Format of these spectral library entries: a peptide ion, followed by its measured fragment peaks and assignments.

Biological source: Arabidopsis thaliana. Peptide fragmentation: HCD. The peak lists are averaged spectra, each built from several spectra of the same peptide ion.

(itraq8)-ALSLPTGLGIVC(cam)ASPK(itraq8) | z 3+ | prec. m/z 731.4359
133.043 | 17 [imm C(cam)] / 141.093 | 14 / 143.100 | 11 / 143.118 | 22 [internal GL-CO] / 145.108 | 15 / 147.109 | 11 / 171.112 | 16 [internal GL] / 181.096 | 15 / 201.184 | 42 / 203.183 | 25
204.080 | 14 [internal C(cam)A-CO] / 205.190 | 13 / 219.195 | 27 / 221.193 | 15 / 232.074 | 12 [internal C(cam)A] / 238.118 | 28 [internal PTG-H2O] / 256.129 | 13 [internal PTG] / 274.687 | 16 [y2 2+] / 305.208 | 14 [intact tag] / 376.246 | 66 [b1]
451.314 | 47 [y1] / 461.334 | 10 [a2] / 463.780 | 17 / 489.330 | 48 [b2] / 548.367 | 86 [y2] / 558.351 | 60 [b3-H2O] / 576.361 | 73 [b3] / 635.398 | 16 [y3] / 661.451 | 18 [a4] / 671.435 | 62 [b4-H2O]
689.446 | 100 [b4] / 944.567 | 35 [b7] / 1114.672 | 27 [b9]
Match confidence: confident

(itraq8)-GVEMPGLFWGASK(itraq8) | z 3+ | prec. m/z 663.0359
104.052 | 4 [imm M] / 130.065 | 20 / 132.080 | 10 / 136.076 | 7 / 139.087 | 7 / 141.093 | 10 / 143.100 | 8 / 145.101 | 9 / 147.109 | 9 / 155.081 | 15 [internal PG]
159.092 | 100 [imm W] / 170.060 | 8 / 175.086 | 10 / 201.184 | 37 / 203.183 | 26 / 205.190 | 13 / 219.195 | 22 / 221.194 | 15 / 223.201 | 9 / 240.170 | 7
244.107 | 6 [internal WG] / 268.165 | 8 [internal PGL] / 305.208 | 8 [intact tag] / 362.230 | 27 [b1] / 433.303 | 14 [a2] / 451.314 | 29 [y1] / 461.298 | 27 [b2] / 538.346 | 18 [y2] / 562.346 | 10 [a3] / 590.341 | 80 [b3]
609.384 | 8 [y3] / 666.405 | 25 [y4] / 693.388 | 13 [a4] / 721.382 | 52 [b4] / 875.455 | 38 [b6] / 960.548 | 10 [a7] / 988.540 | 11 [b7]
Match confidence: confident

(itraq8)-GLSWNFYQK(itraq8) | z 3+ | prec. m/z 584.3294
104.052 | 9 / 106.599 | 8 / 106.663 | 5 / 109.181 | 6 / 109.211 | 6 / 109.444 | 16 / 109.455 | 9 / 109.465 | 6 / 109.478 | 12 / 109.510 | 8
109.577 | 7 / 130.064 | 36 / 132.079 | 6 / 136.075 | 100 [imm Y] / 141.092 | 5 / 142.308 | 6 / 142.333 | 14 / 142.358 | 7 / 143.102 | 12 / 145.100 | 17
147.109 | 7 / 159.091 | 65 [imm W] / 161.109 | 7 / 171.020 | 10 / 181.097 | 7 / 185.867 | 8 / 185.904 | 17 / 185.941 | 8 / 201.184 | 49 / 203.182 | 20
205.188 | 7 / 219.195 | 28 / 221.195 | 10 / 223.200 | 6 / 241.290 | 6 / 253.035 | 11 / 253.095 | 6 / 256.107 | 7 [internal SW-H2O] / 274.116 | 7 [internal SW] / 281.183 | 11
283.139 | 8 / 284.099 | 8 / 298.159 | 8 / 301.123 | 7 [internal WN] / 305.210 | 6 [intact tag] / 344.164 | 8 / 362.230 | 50 [b1] / 364.265 | 7 / 364.373 | 29 / 364.474 | 10
447.320 | 26 [a2] / 451.313 | 57 [y1] / 452.309 | 8 [y1 isotope] / 475.313 | 44 [b2] / 534.357 | 9 / 544.333 | 36 [b3-H2O] / 562.345 | 64 [b3] / 563.356 | 7 [b3 isotope] / 569.333 | 12 / 579.379 | 7
720.413 | 6 / 730.415 | 7 [b4-H2O] / 742.435 | 8 [y3] / 862.464 | 29 [b5]
Match confidence: confident